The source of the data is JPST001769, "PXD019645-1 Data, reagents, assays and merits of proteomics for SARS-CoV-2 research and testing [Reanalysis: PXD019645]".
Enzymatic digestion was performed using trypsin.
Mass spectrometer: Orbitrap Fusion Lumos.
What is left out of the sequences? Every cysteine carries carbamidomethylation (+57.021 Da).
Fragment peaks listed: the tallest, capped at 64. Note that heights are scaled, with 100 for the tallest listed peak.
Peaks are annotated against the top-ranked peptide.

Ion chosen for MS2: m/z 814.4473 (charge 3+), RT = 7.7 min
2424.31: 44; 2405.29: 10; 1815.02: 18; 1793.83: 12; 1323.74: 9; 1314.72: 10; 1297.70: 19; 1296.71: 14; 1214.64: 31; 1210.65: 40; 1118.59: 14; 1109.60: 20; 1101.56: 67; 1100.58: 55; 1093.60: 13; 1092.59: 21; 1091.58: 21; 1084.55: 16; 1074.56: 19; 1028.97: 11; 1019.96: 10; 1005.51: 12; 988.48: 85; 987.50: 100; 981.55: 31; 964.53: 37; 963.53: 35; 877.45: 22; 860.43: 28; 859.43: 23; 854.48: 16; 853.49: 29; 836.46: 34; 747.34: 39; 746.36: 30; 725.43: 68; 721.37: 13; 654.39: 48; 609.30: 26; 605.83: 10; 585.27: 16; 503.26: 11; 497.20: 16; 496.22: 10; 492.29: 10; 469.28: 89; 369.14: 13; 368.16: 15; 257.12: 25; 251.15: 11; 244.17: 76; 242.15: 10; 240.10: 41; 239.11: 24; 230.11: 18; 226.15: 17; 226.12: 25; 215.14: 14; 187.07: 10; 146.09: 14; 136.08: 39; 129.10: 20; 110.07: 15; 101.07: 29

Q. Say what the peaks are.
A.
ion	m/z
b8-18	987.50
y4	469.28
b8-17	988.48
y2	244.17
y7	725.43
b9-17	1101.56
b9-18	1100.58
y6	654.39
b2-17	240.10
y11	1210.65
b6-17	747.34
y9-17	964.53
y8-17	836.46
b10-17	1214.64
y9	981.55
b6-18	746.36
a1	101.07
y8	853.49
b7-17	860.43
b5-18	609.30
b2	257.12
internal PQ	226.12
b2-18	239.11
b7	877.45
y10-17	1092.59
y10	1109.60
y1-18	129.10
internal TQ	230.11
y16	1815.02
y2-18	226.15
b4-17	497.20
b3-18	368.16
imm. H	110.07
internal LT	215.14
b9	1118.59
b3-17	369.14
b8	1005.51
internal LH	251.15
b8^2	503.26
internal QLHL	492.29
internal QL	242.15
y11^2	605.83
b11-18	1314.72
b4-18	496.22
y12	1323.74

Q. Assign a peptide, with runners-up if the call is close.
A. QQEQLHLQLLTQQQAGKPQPK
Match probability: 99%